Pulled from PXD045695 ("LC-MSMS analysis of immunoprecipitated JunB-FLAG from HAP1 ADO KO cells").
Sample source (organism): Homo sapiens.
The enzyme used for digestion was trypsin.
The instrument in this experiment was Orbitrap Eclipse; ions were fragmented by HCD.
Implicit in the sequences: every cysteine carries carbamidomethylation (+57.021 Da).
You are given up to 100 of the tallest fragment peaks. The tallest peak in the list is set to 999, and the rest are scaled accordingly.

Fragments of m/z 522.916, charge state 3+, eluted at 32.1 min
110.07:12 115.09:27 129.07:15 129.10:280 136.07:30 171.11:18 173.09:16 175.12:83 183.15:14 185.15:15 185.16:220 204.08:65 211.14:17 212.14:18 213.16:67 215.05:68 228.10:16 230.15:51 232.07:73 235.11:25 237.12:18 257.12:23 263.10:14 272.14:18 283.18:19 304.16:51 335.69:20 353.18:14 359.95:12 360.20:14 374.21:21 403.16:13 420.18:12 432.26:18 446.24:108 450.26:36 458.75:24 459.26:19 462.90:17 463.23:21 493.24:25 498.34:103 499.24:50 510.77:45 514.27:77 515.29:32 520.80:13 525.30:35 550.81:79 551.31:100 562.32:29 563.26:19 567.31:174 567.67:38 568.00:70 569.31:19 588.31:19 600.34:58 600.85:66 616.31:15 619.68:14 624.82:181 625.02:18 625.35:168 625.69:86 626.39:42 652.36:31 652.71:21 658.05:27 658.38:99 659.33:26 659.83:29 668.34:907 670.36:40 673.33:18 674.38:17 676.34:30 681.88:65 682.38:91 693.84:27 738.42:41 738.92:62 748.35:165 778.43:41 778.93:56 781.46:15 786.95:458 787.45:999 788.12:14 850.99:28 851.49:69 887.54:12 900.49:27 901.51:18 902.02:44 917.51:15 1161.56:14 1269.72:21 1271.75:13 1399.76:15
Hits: {"ACSDLEFREVANR": "near certain"}
Formula: C64H103N21O23S
Matched intensity: 29%
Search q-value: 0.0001
Order not shown by the fragments: F7-R8, A11-N12
Fragment assignments: [(668.34, "y11(2+)"), (624.82, "y10(2+)"), (567.31, "y9(2+)"), (748.35, "y12(2+)"), (446.24, "y7(2+)"), (175.12, "y1"), (232.07, "b2"), (204.08, "a2"), (499.24, "y12(3+)"), (510.77, "y8(2+)"), (659.83, "y11-NH3(2+)"), (659.33, "y11-H2O(2+)"), (459.26, "y4"), (588.31, "y5"), (272.14, "y2-NH3"), (616.31, "y10-NH3(2+)"), (360.20, "y3")]